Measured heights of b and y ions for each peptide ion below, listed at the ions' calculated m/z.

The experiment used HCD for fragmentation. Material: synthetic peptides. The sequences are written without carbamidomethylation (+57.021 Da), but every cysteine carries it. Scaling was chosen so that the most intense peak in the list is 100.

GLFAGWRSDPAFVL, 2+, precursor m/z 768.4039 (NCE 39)
132.102 9% [y1]
171.113 14% [b2]
231.170 34% [y2]
318.181 24% [b3]
378.239 1% [y3]
389.218 4% [b4]
446.240 3% [b5]
495.743 1% [b9²⁺]
544.270 3% [b10²⁺]
546.329 1% [y5]
579.788 2% [b11²⁺]
632.319 2% [b6]
653.322 1% [b12²⁺]
748.388 2% [y7]
788.420 8% [b7]
875.452 3% [b8]
904.489 3% [y8]
990.479 100% [b9]
1087.532 5% [b10]
1090.568 3% [y9]
1147.589 7% [y10]
1158.569 53% [b11]
1218.627 6% [y11]
1305.637 21% [b12]
1365.695 2% [y12]

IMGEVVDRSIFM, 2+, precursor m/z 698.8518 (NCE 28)
150.058 19% [y1]
245.132 43% [b2]
297.127 78% [y2]
302.153 13% [b3]
410.211 1% [y3]
431.196 20% [b4]
450.734 2% [b8²⁺]
483.758 1% [y8²⁺]
494.250 11% [b9²⁺]
497.243 1% [y4]
530.264 7% [b5]
550.792 3% [b10²⁺]
576.790 1% [y10²⁺]
624.326 3% [b11²⁺]
629.333 2% [b6]
642.310 4% [y11²⁺]
653.344 8% [y5]
744.360 1% [b7]
768.371 21% [y6]
867.439 48% [y7]
900.461 3% [b8]
966.508 35% [y8]
987.493 18% [b9]
1095.550 7% [y9]
1100.577 59% [b10]
1152.572 100% [y10]
1247.645 8% [b11]
1283.612 15% [y11]

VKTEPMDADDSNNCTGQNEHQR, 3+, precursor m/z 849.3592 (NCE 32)
175.119 23% [y1]
228.171 59% [b2]
303.178 20% [y2]
329.218 15% [b3]
440.236 60% [y3]
569.279 14% [y4]
683.322 24% [y5]
722.803 17% [y12²⁺]
868.402 89% [y7]
969.450 65% [y8]
1044.908 100% [y18²⁺]
1129.480 20% [y9]

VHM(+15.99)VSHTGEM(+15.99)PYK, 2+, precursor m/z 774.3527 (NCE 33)
147.113 14% [y1]
237.135 100% [b2]
384.170 43% [b3]
407.229 34% [y3]
483.238 8% [b4]
497.724 8% [b9²⁺]
656.289 19% [y11²⁺]
724.818 31% [y12²⁺]
740.328 10% [y6]
841.376 13% [y7]
978.435 12% [y8]
994.441 7% [b9]
1065.467 24% [y9]
1141.476 8% [b10]
1164.535 15% [y10]
1311.571 8% [y11]

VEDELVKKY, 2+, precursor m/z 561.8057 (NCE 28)
182.081 100% [y1]
229.118 44% [b2]
310.176 22% [y2]
344.145 16% [b3]
390.237 2% [y6²⁺]
438.271 24% [y3]
447.750 29% [y7²⁺]
471.269 46% [b8²⁺]
473.188 10% [b4]
512.271 28% [y8²⁺]
537.340 14% [y4]
586.272 13% [b5]
650.424 12% [y5]
685.340 5% [b6]
779.466 10% [y6]
894.493 42% [y7]
941.530 14% [b8]
1023.536 16% [y8]

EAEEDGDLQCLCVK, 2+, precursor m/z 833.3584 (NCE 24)
147.113 44% [y1]
201.087 30% [b2]
246.181 25% [y2]
330.130 29% [b3]
406.212 75% [y3]
459.172 15% [b4]
460.738 4% [y7²⁺]
519.296 33% [y4]
574.199 17% [b5]
604.276 8% [y10²⁺]
668.797 5% [y11²⁺]
679.327 100% [y5]
733.319 19% [y12²⁺]
746.247 13% [b7]
768.837 6% [y13²⁺]
807.385 82% [y6]
859.332 8% [b8]
920.469 58% [y7]
987.390 12% [b9]
1035.496 27% [y8]
1092.518 81% [y9]
1147.421 4% [b10]
1207.545 92% [y10]
1260.505 9% [b11]
1336.587 44% [y11]
1465.630 12% [y12]